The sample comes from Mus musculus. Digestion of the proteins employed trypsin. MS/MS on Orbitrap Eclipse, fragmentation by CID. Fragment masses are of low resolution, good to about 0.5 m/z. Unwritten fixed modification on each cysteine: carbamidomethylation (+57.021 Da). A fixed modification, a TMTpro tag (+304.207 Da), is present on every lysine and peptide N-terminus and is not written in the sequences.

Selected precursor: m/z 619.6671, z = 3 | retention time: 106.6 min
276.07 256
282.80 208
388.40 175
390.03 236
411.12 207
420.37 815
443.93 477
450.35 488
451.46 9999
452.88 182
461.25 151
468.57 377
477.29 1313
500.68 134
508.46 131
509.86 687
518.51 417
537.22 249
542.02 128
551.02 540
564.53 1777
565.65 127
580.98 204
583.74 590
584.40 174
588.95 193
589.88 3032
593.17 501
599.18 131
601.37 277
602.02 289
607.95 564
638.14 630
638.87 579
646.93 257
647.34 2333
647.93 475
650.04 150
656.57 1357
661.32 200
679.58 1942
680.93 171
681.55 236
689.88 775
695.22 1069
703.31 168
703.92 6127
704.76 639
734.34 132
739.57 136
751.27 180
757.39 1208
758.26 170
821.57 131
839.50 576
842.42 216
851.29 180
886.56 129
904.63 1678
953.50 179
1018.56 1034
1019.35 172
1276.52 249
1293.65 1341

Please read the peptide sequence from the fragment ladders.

The precursor at m/z 619.6671, charge 3+, has a neutral mass of 1855.979 Da.

Reading the y ions from the C-terminus, with water plus a proton (19.018) as the start:
y1 451.46: +432.44 = K(+304.21)
y2 564.53: +113.07 = L/I
y3 679.58: +115.05 = D
y4 839.50: +159.92 = C(+57.02)
Last y ion to whole peptide (MH+): 1017.49 = a gap, left open

b-ion ladder, read starting at the N-terminus, from a single proton (1.007):
b ion 656.57: +655.56 = a gap, left open
b ion 757.39: +100.82 = T
b ion 904.63: +147.24 = F
b ion 1018.56: +113.93 = N
b ion 1293.65: +275.09 = possibly C(+57.02) + D, or F + Q, or M(+15.99) + Q (order not shown)
Remaining mass between the last b ion and MH+ - H2O: 545.33 = possibly K(+304.21) + L/I (order not shown)

These singly charged ions give only part of the sequence: <655.56>TFNCDLK. L = Leu or Ile.

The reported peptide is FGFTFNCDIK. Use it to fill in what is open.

655.56 = [TMTpro]-FGF (calculated 655.365)
The whole peptide comes to 1855.979 Da, against 1855.979 measured.

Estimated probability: 99%
Matched peaks: {"y2^2+": 282.80, "y4^2+": 420.37, "b5-H2O^2+": 443.93, "y1": 451.46, "y5^2+": 477.29, "b6^2+": 509.86, "y6^2+": 551.02, "y2": 564.53, "y2 M+1": 565.65, "b7-H2O^2+": 580.98, "b7^2+": 589.88, "y7^2+": 601.37, "b8^2+": 647.34, "b3": 656.57, "y3": 679.58, "b9-H2O^2+ or y9-NH3^2+": 695.22, "b4": 757.39, "b4 M+1": 758.26, "y4": 839.50, "b5": 904.63, "b6": 1018.56, "b8": 1293.65}